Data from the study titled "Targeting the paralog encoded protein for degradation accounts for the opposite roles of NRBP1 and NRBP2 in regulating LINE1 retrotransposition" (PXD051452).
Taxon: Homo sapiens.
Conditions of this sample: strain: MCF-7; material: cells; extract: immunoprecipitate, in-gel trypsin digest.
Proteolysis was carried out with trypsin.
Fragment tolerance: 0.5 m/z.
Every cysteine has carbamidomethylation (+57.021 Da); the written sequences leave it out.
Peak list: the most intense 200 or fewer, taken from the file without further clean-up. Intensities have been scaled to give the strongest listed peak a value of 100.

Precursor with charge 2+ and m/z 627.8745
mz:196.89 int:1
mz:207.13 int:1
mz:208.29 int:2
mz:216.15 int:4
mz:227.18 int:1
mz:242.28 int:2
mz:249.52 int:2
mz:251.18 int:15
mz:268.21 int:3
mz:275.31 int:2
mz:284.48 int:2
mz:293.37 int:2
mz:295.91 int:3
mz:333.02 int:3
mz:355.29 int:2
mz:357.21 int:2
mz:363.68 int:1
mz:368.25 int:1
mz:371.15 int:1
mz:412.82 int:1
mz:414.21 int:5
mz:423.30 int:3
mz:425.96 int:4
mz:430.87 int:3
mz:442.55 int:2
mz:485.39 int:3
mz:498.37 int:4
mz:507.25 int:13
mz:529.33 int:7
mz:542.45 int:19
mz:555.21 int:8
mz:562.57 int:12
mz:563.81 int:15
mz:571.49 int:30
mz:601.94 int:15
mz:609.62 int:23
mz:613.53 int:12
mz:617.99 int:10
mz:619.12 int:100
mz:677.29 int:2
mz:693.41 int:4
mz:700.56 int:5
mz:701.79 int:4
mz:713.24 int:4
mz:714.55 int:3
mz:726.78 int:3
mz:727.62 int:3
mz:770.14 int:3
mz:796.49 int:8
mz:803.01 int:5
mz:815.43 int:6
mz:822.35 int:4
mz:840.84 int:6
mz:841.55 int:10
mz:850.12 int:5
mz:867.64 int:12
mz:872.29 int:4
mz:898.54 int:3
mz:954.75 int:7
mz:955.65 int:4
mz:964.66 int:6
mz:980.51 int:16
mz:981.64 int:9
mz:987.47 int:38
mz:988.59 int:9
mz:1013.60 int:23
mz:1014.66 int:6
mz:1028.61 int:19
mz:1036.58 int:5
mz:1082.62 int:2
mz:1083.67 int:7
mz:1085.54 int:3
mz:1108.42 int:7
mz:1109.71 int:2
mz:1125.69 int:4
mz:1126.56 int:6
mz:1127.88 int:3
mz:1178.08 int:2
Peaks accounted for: no assignments
First choice: unknown